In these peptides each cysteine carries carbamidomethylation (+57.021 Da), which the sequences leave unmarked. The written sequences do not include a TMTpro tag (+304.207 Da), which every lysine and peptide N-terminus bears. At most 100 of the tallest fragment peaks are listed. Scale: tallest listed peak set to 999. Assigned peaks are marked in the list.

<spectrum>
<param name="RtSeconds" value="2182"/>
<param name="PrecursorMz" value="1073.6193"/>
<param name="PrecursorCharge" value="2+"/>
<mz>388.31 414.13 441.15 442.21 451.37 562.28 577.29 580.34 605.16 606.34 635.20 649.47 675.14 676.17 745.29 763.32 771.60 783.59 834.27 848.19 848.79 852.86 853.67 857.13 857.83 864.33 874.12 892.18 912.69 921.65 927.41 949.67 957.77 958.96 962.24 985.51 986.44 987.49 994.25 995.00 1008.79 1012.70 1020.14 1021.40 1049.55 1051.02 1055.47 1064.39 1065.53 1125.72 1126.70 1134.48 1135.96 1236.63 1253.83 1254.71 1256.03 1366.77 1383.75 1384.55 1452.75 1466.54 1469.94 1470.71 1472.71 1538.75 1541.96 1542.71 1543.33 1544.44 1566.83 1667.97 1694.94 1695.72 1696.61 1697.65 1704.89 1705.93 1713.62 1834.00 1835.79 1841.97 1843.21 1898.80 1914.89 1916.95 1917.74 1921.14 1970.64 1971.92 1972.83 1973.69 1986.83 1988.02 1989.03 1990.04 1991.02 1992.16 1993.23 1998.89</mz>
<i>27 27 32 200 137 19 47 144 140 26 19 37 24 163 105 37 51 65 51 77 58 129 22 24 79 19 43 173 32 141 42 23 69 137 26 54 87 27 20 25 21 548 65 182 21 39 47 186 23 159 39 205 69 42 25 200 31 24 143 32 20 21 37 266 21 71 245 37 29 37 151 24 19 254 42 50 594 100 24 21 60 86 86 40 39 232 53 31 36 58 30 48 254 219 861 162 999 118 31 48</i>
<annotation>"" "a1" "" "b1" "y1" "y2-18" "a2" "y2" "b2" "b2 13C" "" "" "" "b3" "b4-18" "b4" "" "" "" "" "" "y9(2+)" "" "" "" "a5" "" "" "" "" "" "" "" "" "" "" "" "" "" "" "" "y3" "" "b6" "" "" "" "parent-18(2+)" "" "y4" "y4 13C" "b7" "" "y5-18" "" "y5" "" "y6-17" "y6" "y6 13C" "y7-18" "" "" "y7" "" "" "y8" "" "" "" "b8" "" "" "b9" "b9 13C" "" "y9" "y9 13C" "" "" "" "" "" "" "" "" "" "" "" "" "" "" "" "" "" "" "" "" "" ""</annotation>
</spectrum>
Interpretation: HYASEEIKEK - confident, 99%
Calculated monoisotopic mass: 2145.2252 Da; Share of listed intensity explained: 45%; Backbone bonds with an ion: 9 of 9; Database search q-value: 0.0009; From protein: Spectrin beta chain, non-erythrocytic 1 (SPTBN1, Q01082); Order not fixed by the main ion series: none

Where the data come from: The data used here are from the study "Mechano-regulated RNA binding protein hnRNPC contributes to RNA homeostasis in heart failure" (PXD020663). Sample species: Homo sapiens. Proteins were digested with trypsin. MS/MS on Orbitrap Fusion Lumos, fragmentation by CID. Fragment tolerance: 0.5 m/z.